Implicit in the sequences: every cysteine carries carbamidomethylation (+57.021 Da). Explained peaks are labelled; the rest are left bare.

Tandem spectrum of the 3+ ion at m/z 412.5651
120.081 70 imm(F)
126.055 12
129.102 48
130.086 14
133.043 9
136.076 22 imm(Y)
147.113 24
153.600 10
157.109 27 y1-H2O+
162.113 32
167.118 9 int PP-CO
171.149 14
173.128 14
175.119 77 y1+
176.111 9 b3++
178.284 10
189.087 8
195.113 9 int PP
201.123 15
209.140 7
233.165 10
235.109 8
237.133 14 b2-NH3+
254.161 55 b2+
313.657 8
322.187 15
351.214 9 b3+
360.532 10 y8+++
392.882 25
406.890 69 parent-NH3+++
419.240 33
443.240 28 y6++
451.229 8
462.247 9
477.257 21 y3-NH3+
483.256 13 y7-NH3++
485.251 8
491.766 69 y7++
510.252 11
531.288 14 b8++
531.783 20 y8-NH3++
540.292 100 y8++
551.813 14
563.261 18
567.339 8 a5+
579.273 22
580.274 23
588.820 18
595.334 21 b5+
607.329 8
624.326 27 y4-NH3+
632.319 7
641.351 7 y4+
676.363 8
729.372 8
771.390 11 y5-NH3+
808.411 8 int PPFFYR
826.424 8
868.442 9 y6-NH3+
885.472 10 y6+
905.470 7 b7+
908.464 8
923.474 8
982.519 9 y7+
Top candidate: RPPPFFYRR (confidence 0.99)
PTMs: none; Chemical formula: C60H86N18O11; Precursor mass error: +0.9 ppm; Explained intensity: 60%; Backbone bonds with an ion: 6 of 8; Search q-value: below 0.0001; Observed mass: 1234.673 Da

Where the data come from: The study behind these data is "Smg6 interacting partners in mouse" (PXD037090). The biological material was derived from Mus musculus. Conditions of this sample: material: chromatoid body from testis; genotype: Smg6 germ-cell conditional knockout (Ngn3-Cre); extract: DDX4 immunoprecipitation (chromatoid body isolation). Protease used: trypsin. Instrument: LTQ Orbitrap Elite; fragmentation: HCD.